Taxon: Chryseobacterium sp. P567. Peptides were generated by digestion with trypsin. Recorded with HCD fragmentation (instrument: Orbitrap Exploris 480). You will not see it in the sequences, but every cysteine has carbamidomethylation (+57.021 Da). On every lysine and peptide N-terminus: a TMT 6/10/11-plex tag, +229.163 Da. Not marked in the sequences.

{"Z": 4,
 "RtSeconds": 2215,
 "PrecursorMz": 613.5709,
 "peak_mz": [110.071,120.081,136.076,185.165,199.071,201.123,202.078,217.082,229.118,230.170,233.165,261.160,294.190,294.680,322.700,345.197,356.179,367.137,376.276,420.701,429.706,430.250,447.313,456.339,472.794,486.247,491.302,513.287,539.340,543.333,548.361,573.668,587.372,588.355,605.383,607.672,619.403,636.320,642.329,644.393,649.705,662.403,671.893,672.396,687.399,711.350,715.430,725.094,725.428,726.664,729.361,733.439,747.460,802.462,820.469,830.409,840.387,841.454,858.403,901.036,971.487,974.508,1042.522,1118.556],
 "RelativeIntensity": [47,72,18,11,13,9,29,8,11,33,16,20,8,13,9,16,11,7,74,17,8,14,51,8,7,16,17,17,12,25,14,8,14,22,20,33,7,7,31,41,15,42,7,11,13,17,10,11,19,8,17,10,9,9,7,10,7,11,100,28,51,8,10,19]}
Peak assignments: {"y1 +K": 376.276, "y2 +A": 447.313, "y3 +T": 548.361, "y4 +G": 605.383, "y5 +G": 662.403, "y6 +A": 733.439, "y7 +S": 820.469, "b1 +D": 345.197, "b3 +PA": 513.287, "b4 +E": 642.329, "b5 +S": 729.361, "b6 +E": 858.403, "b7 +I": 971.487, "b8 +F": 1118.556, "y4-H2O": 587.372, "y4-NH3": 588.355, "y4-H2O++": 294.190, "y4-NH3++": 294.680, "y5-H2O": 644.393, "y5-H2O++": 322.700, "y6-H2O": 715.430, "y7-H2O": 802.462, "y9-H2O": 974.508, "b5-H2O": 711.350, "b6-H2O": 840.387, "a6": 830.409, "int. ES-H2O": 199.071, "int. VE-CO": 201.123, "int. ES": 217.082, "int. VE": 229.118, "int. IF-CO": 233.165, "int. IF": 261.160, "imm. F": 120.081, "cleaved tag": 230.170}
Peptide: DPAESEIFLVEGDSAGGTAK
Confidence: 0.50
Other possibilities: DPAESELFLVEGDSAGGTAK (prob. 0.50)
Leucine and isoleucine cannot be told apart here.
Measured neutral mass: 2450.254 Da